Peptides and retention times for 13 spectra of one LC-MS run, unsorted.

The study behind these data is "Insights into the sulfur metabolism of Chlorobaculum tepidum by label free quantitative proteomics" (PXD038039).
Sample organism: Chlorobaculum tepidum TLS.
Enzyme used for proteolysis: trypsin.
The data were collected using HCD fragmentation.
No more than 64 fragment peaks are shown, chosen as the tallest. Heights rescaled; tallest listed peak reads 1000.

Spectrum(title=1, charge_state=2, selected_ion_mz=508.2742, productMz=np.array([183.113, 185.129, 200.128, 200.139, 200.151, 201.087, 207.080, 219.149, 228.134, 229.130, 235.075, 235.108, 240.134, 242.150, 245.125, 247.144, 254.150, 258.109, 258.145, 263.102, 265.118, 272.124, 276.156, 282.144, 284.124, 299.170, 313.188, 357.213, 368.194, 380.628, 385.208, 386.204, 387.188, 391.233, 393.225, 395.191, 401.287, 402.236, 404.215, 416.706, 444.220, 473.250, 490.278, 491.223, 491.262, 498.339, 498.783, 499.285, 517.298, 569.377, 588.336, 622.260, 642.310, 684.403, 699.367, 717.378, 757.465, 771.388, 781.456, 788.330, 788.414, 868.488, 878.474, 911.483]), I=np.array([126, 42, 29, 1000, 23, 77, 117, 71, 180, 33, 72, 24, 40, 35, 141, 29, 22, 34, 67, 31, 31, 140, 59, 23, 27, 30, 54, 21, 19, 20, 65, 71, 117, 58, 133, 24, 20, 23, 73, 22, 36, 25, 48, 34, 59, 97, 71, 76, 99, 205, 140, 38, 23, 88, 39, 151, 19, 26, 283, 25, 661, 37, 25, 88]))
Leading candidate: NIAEALQEK
Estimated confidence: high
Labelled peaks: [(185.129, "internal IA"), (200.139, "a2"), (201.087, "internal AE"), (228.134, "b2"), (242.150, "internal LQ"), (258.109, "internal QE"), (258.145, "y2-H2O"), (272.124, "internal AEA"), (276.156, "y2"), (282.144, "b3-NH3"), (299.170, "b3"), (313.188, "internal ALQ"), (385.208, "internal IAEA"), (386.204, "y3-H2O"), (387.188, "y3-NH3"), (404.215, "y3"), (499.285, "y4-H2O"), (517.298, "y4"), (588.336, "y5"), (699.367, "y6-H2O"), (717.378, "y6"), (771.388, "y7-NH3"), (788.414, "y7")]
Retention time: 72.0 min

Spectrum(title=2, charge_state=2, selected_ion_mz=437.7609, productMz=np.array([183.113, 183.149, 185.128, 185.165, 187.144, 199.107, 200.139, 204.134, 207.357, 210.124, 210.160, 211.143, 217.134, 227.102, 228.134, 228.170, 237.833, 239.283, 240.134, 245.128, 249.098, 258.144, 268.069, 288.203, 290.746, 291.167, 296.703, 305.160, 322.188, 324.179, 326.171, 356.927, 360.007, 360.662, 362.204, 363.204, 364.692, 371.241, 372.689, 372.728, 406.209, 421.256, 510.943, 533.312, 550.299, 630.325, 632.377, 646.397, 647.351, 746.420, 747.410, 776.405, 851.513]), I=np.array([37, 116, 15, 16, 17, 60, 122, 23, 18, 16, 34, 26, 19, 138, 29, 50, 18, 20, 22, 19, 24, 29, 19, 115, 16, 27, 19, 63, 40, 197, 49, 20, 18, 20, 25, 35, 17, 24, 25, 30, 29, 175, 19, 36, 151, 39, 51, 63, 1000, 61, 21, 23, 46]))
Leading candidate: KVPEVFR
Estimated confidence: high
Labelled peaks: [(199.107, "internal PE-CO"), (210.160, "b2-H2O"), (211.143, "b2-NH3"), (227.102, "internal PE"), (228.170, "b2"), (305.160, "y2-NH3"), (322.188, "y2"), (324.179, "y5²⁺"), (326.171, "internal VPE"), (421.256, "y3"), (550.299, "y4"), (630.325, "y5-NH3"), (647.351, "y5"), (746.420, "y6")]
Retention time: 73.2 min

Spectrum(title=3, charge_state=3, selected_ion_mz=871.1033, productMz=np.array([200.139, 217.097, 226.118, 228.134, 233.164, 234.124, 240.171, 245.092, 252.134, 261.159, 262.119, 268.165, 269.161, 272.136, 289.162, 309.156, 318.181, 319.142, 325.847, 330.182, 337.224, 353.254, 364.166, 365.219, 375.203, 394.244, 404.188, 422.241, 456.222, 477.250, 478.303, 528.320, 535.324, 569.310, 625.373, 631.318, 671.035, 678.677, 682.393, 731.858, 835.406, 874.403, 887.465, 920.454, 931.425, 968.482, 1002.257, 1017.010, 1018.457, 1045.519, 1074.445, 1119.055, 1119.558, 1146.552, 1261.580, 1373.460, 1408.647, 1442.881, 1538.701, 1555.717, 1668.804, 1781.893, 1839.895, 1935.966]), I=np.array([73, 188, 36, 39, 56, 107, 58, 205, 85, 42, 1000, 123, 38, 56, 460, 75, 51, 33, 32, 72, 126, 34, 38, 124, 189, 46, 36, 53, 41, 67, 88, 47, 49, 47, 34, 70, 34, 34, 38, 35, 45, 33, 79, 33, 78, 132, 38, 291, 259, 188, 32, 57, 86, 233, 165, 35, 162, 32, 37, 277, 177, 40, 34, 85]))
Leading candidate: FNLFGPPGIIFFDKSGNEQVDNR
Estimated confidence: high
Labelled peaks: [(200.139, "internal NL-CO"), (228.134, "internal NL"), (233.164, "internal LF-CO"), (234.124, "a2"), (245.092, "b2-NH3"), (252.134, "y4²⁺"), (261.159, "internal LF"), (262.119, "b2"), (268.165, "internal PGI"), (272.136, "y2-NH3"), (289.162, "y2"), (309.156, "internal GPPG"), (318.181, "internal LFG"), (365.219, "internal PPGI"), (375.203, "b3"), (404.188, "y3"), (478.303, "internal PPGII"), (528.320, "internal PGIIF"), (625.373, "internal PPGIIF"), (631.318, "y5"), (874.403, "y7"), (931.425, "y8"), (968.482, "y17²⁺"), (1017.010, "y18²⁺"), (1018.457, "y9"), (1045.519, "y19²⁺"), (1119.055, "y20²⁺"), (1119.558, "y20²⁺ 13C"), (1146.552, "y10"), (1261.580, "y11"), (1408.647, "y12"), (1538.701, "y13-NH3"), (1555.717, "y13"), (1668.804, "y14"), (1781.893, "y15"), (1935.966, "y17")]
Retention time: 175.9 min

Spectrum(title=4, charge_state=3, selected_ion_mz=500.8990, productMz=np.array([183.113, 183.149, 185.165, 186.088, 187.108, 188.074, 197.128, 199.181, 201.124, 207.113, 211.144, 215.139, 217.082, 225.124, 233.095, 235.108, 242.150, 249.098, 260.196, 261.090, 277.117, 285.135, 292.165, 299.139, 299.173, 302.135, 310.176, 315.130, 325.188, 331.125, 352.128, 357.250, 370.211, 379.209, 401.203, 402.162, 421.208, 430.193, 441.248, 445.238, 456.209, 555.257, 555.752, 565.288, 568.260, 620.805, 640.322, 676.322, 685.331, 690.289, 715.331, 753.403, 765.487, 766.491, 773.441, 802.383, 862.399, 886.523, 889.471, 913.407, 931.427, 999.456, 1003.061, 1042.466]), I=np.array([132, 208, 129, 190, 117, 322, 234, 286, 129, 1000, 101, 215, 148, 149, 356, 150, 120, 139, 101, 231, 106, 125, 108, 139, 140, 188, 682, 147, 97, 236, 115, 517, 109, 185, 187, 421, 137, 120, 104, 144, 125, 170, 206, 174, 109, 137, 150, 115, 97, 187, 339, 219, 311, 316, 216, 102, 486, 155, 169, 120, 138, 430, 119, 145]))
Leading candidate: MELQHFFEEYK
Estimated confidence: high
Labelled peaks: [(233.095, "a2"), (261.090, "b2"), (292.165, "y2-H2O"), (310.176, "y2"), (379.209, "internal LQH"), (421.208, "y3-H2O"), (555.257, "y8-H2O²⁺"), (555.752, "y8-NH3²⁺"), (568.260, "y4"), (620.805, "y9²⁺"), (676.322, "y10-H2O²⁺"), (685.331, "y10²⁺"), (715.331, "y5"), (862.399, "y6"), (999.456, "y7")]
Retention time: 132.5 min

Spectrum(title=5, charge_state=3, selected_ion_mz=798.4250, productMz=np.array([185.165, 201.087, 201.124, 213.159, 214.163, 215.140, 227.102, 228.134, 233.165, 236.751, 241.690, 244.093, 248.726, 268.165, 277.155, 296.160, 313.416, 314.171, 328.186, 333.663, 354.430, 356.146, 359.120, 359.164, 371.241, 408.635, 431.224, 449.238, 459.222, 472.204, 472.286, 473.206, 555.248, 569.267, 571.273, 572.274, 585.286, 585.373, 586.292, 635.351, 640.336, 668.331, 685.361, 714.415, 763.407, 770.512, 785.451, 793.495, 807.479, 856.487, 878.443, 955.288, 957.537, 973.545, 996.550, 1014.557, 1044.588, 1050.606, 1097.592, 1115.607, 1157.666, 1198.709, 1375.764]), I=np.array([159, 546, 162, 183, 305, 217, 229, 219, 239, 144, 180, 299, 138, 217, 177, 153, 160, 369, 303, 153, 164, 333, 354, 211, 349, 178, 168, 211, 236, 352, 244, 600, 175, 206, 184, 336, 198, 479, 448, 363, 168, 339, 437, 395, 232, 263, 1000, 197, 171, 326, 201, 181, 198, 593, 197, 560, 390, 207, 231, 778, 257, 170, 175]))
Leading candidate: EALYIADEIFLTGTAAEITPVR
Estimated confidence: high
Labelled peaks: [(201.087, "b2"), (228.134, "y4-NH3²⁺"), (296.160, "b3-H2O"), (314.171, "b3"), (371.241, "y3"), (459.222, "b4-H2O"), (472.286, "y4"), (585.373, "y5"), (714.415, "y6"), (785.451, "y7"), (856.487, "y8"), (957.537, "y9"), (996.550, "y10-H2O"), (1014.557, "y10"), (1097.592, "y11-H2O"), (1115.607, "y11"), (1375.764, "y13")]
Retention time: 179.8 min

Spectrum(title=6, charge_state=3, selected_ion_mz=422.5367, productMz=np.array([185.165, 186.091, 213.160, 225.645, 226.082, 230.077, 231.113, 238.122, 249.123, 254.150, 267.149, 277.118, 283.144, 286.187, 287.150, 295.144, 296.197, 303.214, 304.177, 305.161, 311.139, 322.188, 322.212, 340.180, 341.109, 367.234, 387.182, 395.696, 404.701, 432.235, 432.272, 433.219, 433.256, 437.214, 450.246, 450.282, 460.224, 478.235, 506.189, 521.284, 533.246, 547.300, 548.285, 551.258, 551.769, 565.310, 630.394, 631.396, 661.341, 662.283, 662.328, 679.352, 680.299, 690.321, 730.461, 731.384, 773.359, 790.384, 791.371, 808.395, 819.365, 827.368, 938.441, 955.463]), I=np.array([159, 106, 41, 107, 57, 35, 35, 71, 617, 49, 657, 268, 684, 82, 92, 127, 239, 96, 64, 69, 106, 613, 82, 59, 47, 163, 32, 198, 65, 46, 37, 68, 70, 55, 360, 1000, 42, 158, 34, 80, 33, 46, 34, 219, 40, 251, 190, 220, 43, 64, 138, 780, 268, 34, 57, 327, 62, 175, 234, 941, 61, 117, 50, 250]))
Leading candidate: YFFENDFRK
Estimated confidence: high
Labelled peaks: [(225.645, "y3²⁺"), (230.077, "internal ND"), (249.123, "internal FE-CO"), (267.149, "internal FF-CO"), (277.118, "internal FE"), (283.144, "a2"), (286.187, "y2-NH3"), (295.144, "internal FF"), (303.214, "y2"), (304.177, "internal FR"), (311.139, "b2"), (340.180, "y5²⁺"), (395.696, "y6-H2O²⁺"), (404.701, "y6²⁺"), (432.272, "y3-H2O"), (433.256, "y3-NH3"), (450.282, "y3"), (478.235, "y7²⁺"), (506.189, "internal FEND"), (533.246, "internal NDFR"), (547.300, "y4-H2O"), (548.285, "y4-NH3"), (551.769, "y8²⁺"), (565.310, "y4"), (661.341, "y5-H2O"), (662.328, "y5-NH3"), (679.352, "y5"), (790.384, "y6-H2O"), (791.371, "y6-NH3"), (808.395, "y6"), (938.441, "y7-NH3"), (955.463, "y7")]
Retention time: 102.5 min

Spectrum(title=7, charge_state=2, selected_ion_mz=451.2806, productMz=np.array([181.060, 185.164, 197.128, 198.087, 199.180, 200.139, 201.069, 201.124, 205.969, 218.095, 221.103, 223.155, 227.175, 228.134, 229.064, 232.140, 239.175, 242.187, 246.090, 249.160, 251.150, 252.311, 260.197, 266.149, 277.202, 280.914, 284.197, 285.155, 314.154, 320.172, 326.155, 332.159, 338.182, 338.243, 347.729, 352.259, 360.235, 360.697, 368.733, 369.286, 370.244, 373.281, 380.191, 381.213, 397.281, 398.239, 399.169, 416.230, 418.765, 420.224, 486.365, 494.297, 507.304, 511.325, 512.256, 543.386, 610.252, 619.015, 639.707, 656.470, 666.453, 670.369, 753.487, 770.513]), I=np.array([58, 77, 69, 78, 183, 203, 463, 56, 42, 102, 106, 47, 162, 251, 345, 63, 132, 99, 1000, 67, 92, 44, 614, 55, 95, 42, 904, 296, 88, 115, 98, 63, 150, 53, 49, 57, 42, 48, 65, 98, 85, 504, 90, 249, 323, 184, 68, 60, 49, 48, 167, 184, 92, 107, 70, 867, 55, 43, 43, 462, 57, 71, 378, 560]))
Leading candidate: MNIGILLK
Estimated confidence: high
Labelled peaks: [(199.180, "internal IL-CO"), (200.139, "internal NI-CO"), (218.095, "a2"), (227.175, "internal IL"), (228.134, "internal NI"), (229.064, "b2-NH3"), (242.187, "y2-H2O"), (246.090, "b2"), (260.197, "y2"), (284.197, "internal IGI"), (285.155, "internal NIG"), (373.281, "y3"), (397.281, "internal IGIL"), (398.239, "internal NIGI"), (399.169, "b4-NH3"), (486.365, "y4"), (512.256, "b5-NH3"), (543.386, "y5"), (656.470, "y6"), (753.487, "y7-NH3"), (770.513, "y7")]
Retention time: 133.4 min

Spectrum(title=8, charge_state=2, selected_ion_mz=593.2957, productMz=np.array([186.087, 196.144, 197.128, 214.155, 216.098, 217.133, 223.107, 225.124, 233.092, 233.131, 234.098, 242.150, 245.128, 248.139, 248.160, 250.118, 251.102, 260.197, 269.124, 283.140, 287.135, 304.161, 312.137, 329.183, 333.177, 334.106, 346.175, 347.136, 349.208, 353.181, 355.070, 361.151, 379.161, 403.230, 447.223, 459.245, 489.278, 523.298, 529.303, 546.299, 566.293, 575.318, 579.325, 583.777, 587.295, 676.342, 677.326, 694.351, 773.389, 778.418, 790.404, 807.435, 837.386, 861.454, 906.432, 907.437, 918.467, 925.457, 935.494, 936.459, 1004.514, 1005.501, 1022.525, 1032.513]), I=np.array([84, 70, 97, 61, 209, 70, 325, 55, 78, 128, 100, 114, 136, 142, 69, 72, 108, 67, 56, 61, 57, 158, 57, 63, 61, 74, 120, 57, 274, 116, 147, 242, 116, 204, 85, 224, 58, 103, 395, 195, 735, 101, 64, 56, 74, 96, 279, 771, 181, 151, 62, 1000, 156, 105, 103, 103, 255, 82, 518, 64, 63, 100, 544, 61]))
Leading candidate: YSQLQYVER
Estimated confidence: high
Labelled peaks: [(214.155, "internal QL-CO"), (216.098, "internal SQ"), (223.107, "a2"), (233.092, "b2-H2O"), (242.150, "internal QL"), (251.102, "b2"), (287.135, "y2-NH3"), (304.161, "y2"), (329.183, "internal SQL"), (361.151, "b3-H2O"), (379.161, "b3"), (403.230, "y3"), (459.245, "y7-H2O²⁺"), (566.293, "y4"), (676.342, "y5-H2O"), (677.326, "y5-NH3"), (694.351, "y5"), (790.404, "y6-NH3"), (807.435, "y6"), (918.467, "y7-NH3"), (935.494, "y7"), (1004.514, "y8-H2O"), (1005.501, "y8-NH3"), (1022.525, "y8")]
Retention time: 70.0 min

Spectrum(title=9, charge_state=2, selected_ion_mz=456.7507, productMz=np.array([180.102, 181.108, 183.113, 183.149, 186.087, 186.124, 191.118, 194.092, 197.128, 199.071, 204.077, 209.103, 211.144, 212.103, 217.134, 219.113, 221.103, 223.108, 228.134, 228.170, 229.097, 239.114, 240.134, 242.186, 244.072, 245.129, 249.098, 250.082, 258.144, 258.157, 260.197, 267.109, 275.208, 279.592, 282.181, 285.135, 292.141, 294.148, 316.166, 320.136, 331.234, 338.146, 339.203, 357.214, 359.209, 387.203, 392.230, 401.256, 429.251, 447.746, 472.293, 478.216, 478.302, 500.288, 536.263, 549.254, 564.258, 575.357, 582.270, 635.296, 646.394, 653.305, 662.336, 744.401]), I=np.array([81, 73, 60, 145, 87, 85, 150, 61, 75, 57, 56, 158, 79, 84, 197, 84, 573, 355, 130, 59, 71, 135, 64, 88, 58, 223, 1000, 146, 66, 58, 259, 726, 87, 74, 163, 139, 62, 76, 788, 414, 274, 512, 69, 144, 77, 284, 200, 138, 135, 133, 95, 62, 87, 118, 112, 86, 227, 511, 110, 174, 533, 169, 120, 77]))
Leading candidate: EHAPFALK
Estimated confidence: high
Labelled peaks: [(181.108, "internal HA-CO"), (191.118, "internal FA-CO"), (209.103, "internal HA"), (217.134, "internal PF-CO"), (219.113, "internal FA"), (239.114, "a2"), (242.186, "y2-H2O"), (245.129, "internal PF"), (249.098, "b2-H2O"), (260.197, "y2"), (267.109, "b2"), (316.166, "internal APF"), (320.136, "b3-H2O"), (331.234, "y3"), (338.146, "b3"), (387.203, "internal APFA"), (392.230, "y7²⁺"), (429.251, "internal PFAL"), (447.746, "precursor-H2O²⁺"), (478.302, "y4"), (564.258, "b5-H2O"), (575.357, "y5"), (582.270, "b5"), (635.296, "b6-H2O"), (646.394, "y6"), (653.305, "b6")]
Retention time: 72.6 min

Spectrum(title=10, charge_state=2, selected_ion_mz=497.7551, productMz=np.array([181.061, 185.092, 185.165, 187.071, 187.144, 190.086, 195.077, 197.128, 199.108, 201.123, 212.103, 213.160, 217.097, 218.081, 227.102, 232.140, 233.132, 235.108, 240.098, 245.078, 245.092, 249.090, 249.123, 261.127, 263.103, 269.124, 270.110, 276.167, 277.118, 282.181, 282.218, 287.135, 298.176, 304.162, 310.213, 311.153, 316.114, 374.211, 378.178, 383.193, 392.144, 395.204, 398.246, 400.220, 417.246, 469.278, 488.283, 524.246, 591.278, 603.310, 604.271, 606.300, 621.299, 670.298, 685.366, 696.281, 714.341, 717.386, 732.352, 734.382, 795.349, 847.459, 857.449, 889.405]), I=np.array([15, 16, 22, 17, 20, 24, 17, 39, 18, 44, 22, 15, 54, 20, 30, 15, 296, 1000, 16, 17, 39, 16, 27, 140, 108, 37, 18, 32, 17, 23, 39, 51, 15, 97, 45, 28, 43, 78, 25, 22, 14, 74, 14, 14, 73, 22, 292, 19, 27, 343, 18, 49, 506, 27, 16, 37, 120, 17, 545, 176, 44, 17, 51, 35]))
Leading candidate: M[+15.9949]IIPEYGR
Estimated confidence: high
Labelled peaks: [(197.128, "b2-CH4SO"), (232.140, "y2"), (233.132, "a2"), (261.127, "b2"), (310.213, "b3-CH4SO"), (311.153, "y5²⁺"), (374.211, "b3"), (378.178, "y3-NH3"), (395.204, "y3"), (524.246, "y4"), (604.271, "y5-NH3"), (621.299, "y5"), (734.382, "y6")]
Probable co-eluting peptide: DFEDAIER [z=2] - b2 263.103, y2 304.162, b3 392.144, y3 417.246, y4 488.283, y5 603.310, y6 732.352
Retention time: 78.8 min

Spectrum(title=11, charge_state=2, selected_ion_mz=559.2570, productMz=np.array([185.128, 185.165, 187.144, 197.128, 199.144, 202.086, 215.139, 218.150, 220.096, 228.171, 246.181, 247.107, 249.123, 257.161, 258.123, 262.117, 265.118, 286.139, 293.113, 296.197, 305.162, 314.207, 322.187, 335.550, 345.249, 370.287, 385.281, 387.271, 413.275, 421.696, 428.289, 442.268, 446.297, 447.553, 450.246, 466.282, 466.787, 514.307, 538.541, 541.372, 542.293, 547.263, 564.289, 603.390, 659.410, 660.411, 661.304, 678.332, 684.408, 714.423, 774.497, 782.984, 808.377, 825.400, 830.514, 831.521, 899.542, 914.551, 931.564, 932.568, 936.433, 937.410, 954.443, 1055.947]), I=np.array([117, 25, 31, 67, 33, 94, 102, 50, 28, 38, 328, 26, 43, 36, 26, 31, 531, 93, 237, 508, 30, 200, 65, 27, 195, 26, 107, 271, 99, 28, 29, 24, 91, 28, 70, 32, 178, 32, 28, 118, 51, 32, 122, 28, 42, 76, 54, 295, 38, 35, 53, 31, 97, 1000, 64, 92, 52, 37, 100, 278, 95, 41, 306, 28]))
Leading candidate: YEFNNQFR
Estimated confidence: high
Labelled peaks: [(262.117, "internal FN"), (265.118, "a2"), (293.113, "b2"), (305.162, "y2-NH3"), (322.187, "y2"), (450.246, "y3"), (547.263, "y4-NH3"), (564.289, "y4"), (661.304, "y5-NH3"), (678.332, "y5"), (808.377, "y6-NH3"), (825.400, "y6"), (936.433, "y7-H2O"), (937.410, "y7-NH3"), (954.443, "y7")]
Retention time: 78.3 min

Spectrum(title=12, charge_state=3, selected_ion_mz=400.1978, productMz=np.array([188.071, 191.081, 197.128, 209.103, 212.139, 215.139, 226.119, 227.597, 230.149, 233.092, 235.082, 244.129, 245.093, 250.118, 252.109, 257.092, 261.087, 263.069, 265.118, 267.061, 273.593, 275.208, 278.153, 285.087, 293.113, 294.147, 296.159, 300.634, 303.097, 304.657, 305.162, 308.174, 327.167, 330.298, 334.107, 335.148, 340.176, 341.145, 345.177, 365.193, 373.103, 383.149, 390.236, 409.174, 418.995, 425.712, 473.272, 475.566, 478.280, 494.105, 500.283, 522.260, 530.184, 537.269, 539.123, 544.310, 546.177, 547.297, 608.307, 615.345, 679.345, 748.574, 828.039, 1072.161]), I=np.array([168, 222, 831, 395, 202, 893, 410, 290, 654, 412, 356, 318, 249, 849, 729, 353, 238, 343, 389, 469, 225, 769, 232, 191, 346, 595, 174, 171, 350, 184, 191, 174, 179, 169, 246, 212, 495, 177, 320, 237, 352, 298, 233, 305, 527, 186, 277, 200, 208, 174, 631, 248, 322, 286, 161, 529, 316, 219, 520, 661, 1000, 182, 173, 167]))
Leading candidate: NYEIAAM[+15.9949]DKK
Estimated confidence: high
Labelled peaks: [(250.118, "a2"), (261.087, "b2-NH3"), (275.208, "y2"), (304.657, "y5²⁺"), (308.174, "y6-CH4SO²⁺"), (334.107, "internal AM[+15.9949]D"), (340.176, "y6²⁺"), (390.236, "y3"), (473.272, "y4-CH4SO"), (537.269, "y4"), (544.310, "y5-CH4SO"), (608.307, "y5"), (615.345, "y6-CH4SO"), (679.345, "y6")]
Retention time: 47.0 min

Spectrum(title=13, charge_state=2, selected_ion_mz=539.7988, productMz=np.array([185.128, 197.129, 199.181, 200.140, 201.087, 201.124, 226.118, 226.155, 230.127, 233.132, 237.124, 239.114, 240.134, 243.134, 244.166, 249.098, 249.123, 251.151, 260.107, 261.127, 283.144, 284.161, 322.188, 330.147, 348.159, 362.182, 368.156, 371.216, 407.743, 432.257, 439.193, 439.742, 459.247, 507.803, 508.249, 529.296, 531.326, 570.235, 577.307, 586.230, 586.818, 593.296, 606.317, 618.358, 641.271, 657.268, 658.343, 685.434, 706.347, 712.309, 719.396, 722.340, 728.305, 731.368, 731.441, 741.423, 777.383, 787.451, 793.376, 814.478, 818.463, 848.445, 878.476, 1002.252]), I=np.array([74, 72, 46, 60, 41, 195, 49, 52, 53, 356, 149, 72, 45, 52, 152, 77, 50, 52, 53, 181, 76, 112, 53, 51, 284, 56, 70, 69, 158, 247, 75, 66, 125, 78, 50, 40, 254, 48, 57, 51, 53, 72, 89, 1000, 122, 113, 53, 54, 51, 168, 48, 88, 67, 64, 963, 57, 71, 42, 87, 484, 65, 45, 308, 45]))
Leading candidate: SLM[+15.9949]ISVSGIR
Estimated confidence: high
Labelled peaks: [(201.124, "b2"), (233.132, "internal LM[+15.9949]-CO"), (261.127, "internal LM[+15.9949]"), (284.161, "b3-CH4SO"), (330.147, "b3-H2O"), (348.159, "b3"), (407.743, "y8-CH4SO²⁺"), (432.257, "y4"), (439.742, "y8²⁺"), (507.803, "precursor-CH4SO²⁺"), (531.326, "y5"), (618.358, "y6"), (731.441, "y7"), (814.478, "y8-CH4SO"), (878.476, "y8")]
Probable co-eluting peptide: THEAM[+15.9949]AALAETMTPK [z=3] - b2 239.114, y2 244.166, b3 368.156, b4 439.193, b5 586.230, b6 657.268, y6 706.347, b7 728.305, y7 777.383
Retention time: 105.8 min